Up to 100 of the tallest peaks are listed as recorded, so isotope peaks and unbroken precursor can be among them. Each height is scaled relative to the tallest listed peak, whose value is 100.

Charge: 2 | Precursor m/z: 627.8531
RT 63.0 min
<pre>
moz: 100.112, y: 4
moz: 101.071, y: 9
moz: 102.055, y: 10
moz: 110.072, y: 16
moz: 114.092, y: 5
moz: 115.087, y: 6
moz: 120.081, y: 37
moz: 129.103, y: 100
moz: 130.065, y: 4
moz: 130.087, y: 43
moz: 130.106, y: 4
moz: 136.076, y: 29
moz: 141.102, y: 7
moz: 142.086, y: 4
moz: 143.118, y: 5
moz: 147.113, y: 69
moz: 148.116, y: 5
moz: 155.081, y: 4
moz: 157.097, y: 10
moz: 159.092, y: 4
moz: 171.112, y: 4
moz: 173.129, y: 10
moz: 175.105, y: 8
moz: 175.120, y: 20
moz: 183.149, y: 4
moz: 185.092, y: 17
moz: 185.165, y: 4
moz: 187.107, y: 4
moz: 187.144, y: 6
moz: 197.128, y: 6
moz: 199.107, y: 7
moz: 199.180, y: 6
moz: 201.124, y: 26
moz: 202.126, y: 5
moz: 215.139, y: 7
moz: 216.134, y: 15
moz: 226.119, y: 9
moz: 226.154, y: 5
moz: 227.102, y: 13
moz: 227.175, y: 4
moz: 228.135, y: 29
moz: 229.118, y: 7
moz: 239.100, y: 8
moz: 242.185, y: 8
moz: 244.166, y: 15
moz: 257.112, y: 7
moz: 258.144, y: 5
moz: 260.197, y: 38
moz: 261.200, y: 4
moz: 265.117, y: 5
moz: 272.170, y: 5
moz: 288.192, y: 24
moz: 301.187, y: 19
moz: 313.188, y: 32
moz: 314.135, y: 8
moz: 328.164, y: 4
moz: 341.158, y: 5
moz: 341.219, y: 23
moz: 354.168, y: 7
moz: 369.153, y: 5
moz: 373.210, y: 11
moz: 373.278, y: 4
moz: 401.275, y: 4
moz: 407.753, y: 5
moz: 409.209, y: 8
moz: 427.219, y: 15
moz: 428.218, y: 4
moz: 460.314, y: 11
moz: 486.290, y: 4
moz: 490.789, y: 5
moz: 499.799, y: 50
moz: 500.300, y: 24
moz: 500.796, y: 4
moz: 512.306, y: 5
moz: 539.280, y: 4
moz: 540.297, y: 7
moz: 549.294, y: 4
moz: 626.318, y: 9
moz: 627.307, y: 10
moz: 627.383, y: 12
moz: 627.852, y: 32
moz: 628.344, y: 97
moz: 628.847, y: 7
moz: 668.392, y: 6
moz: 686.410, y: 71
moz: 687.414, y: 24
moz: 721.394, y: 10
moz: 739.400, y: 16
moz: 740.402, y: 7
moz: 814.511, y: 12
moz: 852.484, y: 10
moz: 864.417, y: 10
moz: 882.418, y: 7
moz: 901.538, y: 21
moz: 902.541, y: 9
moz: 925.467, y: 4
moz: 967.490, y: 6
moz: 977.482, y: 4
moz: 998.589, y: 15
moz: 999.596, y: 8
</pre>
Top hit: (fo)-IDPSKPESILK [90%]
Formula: C56H95N13O19
Error: +3.9 ppm
Share of listed intensity explained: 51%
Bond coverage: 9 of 10
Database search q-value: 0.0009
Protein match: LRP chaperone MESD (MESD, Q14696)
Location: 96-106
Neutral mass: 1253.692 Da
Identified fragments: y1-H2O = 129.10; y6 = 686.41; y1 = 147.11; y9 2+ = 499.80; y1-NH3 = 130.09; y2 = 260.20; internal-PSK = 313.19; precursor 2+ = 627.85; y6 isotope = 687.41; y9 2+ isotope = 500.30; y8 = 901.54; internal-PESI = 427.22; y9 = 998.59; y7 = 814.51; y4 = 460.31; b8-H2O = 864.42; E immonium = 102.06; y8 isotope = 902.54; internal-PSKPES = 626.32; internal-PES = 314.14; b2-H2O = 239.10; y9 isotope = 999.60; y2-H2O = 242.19; b8 = 882.42; b3 = 354.17; a2 = 229.12; b2 = 257.11; y6-H2O = 668.39; y1 isotope = 148.12; y7 2+ = 407.75; a1 = 114.09; y9-H2O 2+ = 490.79; b9-H2O = 977.48; internal-PSKPE = 539.28; internal-DPSK = 428.22; y2 isotope = 261.20; y3 = 373.28; y1-H2O isotope = 130.11; b1 = 142.09

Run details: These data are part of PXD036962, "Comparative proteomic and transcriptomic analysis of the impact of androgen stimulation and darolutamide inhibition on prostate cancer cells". The sample was prepared from Homo sapiens. Experimental condition: strain: VCaP; material: prostate cancer cell line. Digestion was done with trypsin. The spectra come from Q Exactive Plus, and fragmentation was by HCD.